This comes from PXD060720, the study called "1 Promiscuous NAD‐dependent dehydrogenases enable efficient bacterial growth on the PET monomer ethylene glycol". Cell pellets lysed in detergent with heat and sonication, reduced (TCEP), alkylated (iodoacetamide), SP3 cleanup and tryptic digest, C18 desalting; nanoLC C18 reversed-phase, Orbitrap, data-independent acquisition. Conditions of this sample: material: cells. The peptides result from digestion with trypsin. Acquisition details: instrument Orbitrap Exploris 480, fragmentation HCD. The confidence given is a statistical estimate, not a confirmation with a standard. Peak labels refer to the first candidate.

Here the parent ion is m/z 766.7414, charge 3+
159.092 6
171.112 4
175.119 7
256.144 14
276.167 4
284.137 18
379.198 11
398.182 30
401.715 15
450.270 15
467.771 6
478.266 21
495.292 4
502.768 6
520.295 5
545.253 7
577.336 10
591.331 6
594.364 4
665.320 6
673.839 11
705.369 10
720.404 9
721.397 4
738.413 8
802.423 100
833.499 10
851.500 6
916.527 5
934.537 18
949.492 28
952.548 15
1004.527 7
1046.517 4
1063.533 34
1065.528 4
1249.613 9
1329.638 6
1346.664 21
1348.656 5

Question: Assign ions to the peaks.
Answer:
y1 175.119
y2 276.167
y4 520.295
y5 591.331
y6 705.369
y7 802.423
y7^2+ 401.715
y8 949.492
y9 1063.533
y10 1249.613
y11 1346.664
y11^2+ 673.839
b5 495.292
b6 594.364
b8 738.413
b9 851.500
b10 952.548
y9-NH3 1046.517
y11-NH3 1329.638
y11-NH3^2+ 665.320
b4-NH3 379.198
b5-NH3 478.266
b6-NH3 577.336
b8-H2O 720.404
b10-H2O 934.537
int IG 171.112
int PW-CO 256.144
int PW 284.137
int PWN 398.182
int PWNF 545.253
imm. W 159.092

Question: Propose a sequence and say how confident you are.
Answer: QPIGVVGSITPWNFPNAMITR 0.99

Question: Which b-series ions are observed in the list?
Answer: b5, b6, b8, b9 and b10.

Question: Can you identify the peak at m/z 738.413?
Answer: That peak, m/z 738.413, is b8: the first 8 residues (QPIGVVGS), charge 1+.

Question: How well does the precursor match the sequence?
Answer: Compared with the calculated m/z (766.7403), the error amounts to +1.4 ppm.